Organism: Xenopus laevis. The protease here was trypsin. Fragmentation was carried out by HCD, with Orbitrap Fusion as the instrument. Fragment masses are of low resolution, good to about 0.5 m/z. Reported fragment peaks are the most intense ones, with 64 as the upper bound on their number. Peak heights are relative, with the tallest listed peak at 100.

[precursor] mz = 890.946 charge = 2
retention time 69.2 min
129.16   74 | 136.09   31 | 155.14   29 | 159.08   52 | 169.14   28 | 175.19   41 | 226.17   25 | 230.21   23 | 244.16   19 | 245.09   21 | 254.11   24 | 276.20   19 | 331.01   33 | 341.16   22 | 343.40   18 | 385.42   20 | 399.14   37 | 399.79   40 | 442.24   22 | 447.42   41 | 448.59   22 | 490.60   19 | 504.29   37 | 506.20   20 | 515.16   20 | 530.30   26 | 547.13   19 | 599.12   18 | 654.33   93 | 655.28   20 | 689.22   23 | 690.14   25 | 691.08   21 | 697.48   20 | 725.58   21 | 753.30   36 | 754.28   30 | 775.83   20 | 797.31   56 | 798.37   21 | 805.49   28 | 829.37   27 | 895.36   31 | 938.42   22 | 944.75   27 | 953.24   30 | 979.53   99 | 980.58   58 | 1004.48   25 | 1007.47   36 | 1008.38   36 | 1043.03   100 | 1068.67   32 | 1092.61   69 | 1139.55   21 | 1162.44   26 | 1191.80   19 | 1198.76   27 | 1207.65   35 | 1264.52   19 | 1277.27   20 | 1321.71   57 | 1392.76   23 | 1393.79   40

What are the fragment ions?
175.19 y1
530.30 y4
805.49 y6
979.53 y8
1092.61 y9
1207.65 y10
1321.71 y11
331.01 b3
689.22 b6
442.24 b4-H2O
159.08 imm(W)
980.58 y8 iso1

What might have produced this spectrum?
SGWENDISSFKEIIR
ID confidence: 99%

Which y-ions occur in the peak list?
y1, y4, y6, y8, y9, y10 and y11.

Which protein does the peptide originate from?
Tetratricopeptide repeat protein 27 (ttc27.L, A0A1L8G7S0), residues 745 to 759.

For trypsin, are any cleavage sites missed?
Yes, 1: after K11.

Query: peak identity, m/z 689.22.
Identity of m/z 689.22: b6 - the first 6 residues (SGWEND), charge 1+.